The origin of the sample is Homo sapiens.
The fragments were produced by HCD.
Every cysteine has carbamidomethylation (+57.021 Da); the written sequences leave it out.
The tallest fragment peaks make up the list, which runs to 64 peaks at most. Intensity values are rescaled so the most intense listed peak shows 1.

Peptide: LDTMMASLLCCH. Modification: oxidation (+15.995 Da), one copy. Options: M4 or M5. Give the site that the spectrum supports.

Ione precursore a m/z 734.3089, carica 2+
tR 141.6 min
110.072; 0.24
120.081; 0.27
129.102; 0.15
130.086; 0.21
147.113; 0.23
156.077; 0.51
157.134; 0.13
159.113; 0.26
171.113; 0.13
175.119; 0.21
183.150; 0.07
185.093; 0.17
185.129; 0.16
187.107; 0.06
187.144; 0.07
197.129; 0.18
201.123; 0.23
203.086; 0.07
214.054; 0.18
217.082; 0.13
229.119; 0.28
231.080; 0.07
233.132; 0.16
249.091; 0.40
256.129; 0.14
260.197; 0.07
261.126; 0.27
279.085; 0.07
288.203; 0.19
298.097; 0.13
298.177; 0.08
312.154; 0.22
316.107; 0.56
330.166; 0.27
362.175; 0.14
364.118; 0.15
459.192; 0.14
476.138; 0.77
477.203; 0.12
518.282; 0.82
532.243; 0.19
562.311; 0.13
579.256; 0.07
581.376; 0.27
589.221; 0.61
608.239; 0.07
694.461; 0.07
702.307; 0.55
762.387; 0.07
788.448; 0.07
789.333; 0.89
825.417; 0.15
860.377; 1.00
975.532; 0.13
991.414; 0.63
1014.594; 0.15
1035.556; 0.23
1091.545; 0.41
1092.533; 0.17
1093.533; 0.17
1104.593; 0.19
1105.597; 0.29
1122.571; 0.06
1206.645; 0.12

The site of modification is M4; the peptide is LDTM[Oxidation]MASLLCCH. The signal assigned to b4+ at 477.203 and y8+ at 991.414 is compatible with M4 and not with M5.

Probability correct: 0.99
Ions assigned: 110.072 [imm H] | 156.077 [y1+] | 201.123 [a2+] | 203.086 [int MA] | 217.082 [int DT] | 229.119 [b2+] | 231.080 [int TM[Oxidation]-H2O] | 249.091 [int TM[Oxidation]] | 279.085 [int M[Oxidation]M] | 298.097 [y2-H2O+] | 312.154 [b3-H2O+] | 316.107 [y2+] | 330.166 [b3+] | 364.118 [int DTM[Oxidation]] | 459.192 [b4-H2O+] | 476.138 [y3+] | 477.203 [b4+] | 589.221 [y4+] | 608.239 [b5+] | 702.307 [y5+] | 789.333 [y6+] | 860.377 [y7+] | 991.414 [y8+]